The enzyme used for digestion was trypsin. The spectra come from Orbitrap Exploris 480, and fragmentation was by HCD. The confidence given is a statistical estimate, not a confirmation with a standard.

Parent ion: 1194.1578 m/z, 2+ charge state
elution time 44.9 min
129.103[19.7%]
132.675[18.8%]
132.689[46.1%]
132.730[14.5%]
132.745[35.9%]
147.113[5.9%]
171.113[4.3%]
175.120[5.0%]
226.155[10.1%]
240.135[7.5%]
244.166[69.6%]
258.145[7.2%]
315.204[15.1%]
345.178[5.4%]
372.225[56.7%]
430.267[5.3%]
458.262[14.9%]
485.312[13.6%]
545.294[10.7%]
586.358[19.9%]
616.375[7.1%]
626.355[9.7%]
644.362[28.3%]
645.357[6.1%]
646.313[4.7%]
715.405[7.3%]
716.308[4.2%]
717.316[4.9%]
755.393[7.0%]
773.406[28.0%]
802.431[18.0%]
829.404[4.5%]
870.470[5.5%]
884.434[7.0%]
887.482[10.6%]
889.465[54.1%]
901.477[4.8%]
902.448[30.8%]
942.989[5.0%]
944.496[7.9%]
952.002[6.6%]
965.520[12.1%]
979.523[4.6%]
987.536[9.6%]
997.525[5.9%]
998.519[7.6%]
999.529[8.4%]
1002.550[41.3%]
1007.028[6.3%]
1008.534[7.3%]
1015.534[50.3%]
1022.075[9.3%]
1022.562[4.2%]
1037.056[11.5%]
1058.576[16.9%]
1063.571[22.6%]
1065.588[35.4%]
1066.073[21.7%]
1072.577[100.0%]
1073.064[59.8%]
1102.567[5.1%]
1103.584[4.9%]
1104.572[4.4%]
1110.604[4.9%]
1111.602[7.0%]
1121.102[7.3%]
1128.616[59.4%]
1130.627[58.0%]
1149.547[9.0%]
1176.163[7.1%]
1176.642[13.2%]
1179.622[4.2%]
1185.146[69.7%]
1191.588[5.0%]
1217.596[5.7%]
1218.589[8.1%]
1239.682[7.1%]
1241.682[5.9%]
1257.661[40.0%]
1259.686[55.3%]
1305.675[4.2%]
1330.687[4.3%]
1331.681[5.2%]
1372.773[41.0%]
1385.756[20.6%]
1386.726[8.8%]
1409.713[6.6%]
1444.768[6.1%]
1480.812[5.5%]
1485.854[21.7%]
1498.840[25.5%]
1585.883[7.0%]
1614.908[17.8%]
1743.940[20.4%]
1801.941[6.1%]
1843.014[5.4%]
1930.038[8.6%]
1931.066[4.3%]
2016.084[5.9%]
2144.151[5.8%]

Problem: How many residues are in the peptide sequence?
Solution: Length: 22 residues.

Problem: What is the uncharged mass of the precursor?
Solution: A neutral mass of 2386.301 Da follows from (m/z − 1.00728) × 2.

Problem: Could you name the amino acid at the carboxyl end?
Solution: Lysine [K].

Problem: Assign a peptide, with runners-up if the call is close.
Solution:
1) KESLSVEELIEKISSETIGAPK 0.99

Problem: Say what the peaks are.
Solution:
147.113 → y1
244.166 → y2
315.204 → y3
372.225 → y4
485.312 → y5
586.358 → y6
715.405 → y7
802.431 → y8
889.465 → y9
1002.550 → y10
1259.686 → y12
1372.773 → y13
1485.854 → y14
1614.908 → y15
1743.940 → y16
1843.014 → y17
1930.038 → y18
965.520 → y18^2
1022.075 → y19^2
1065.588 → y20^2
258.145 → b2
345.178 → b3
458.262 → b4
545.294 → b5
644.362 → b6
773.406 → b7
902.448 → b8
1015.534 → b9
1128.616 → b10
1257.661 → b11
1385.756 → b12
1498.840 → b13
1585.883 → b14
1801.941 → b16
901.477 → b16^2
952.002 → b17^2
2016.084 → b18
1008.534 → b18^2
1037.056 → b19^2
2144.151 → b20
1072.577 → b20^2
1121.102 → b21^2
129.103 → y1-18
226.155 → y2-18
1241.682 → y12-18
240.135 → b2-18
626.355 → b6-18
755.393 → b7-18
884.434 → b8-18
997.525 → b9-18
1110.604 → b10-18
1111.602 → b10-17
942.989 → b17-18^2
999.529 → b18-18^2
1063.571 → b20-18^2
430.267 → a4
987.536 → a9
1185.146 → parent-18^2
Another precursor seems to contribute: AVTEEGEIILLDGTPLAMVNSGR, charge 2, m/z 1193.12; its peaks: b2 171.113, y1 175.120, b7 716.308, y9 944.496, y11 1102.567, y12 1217.596, y13 1330.687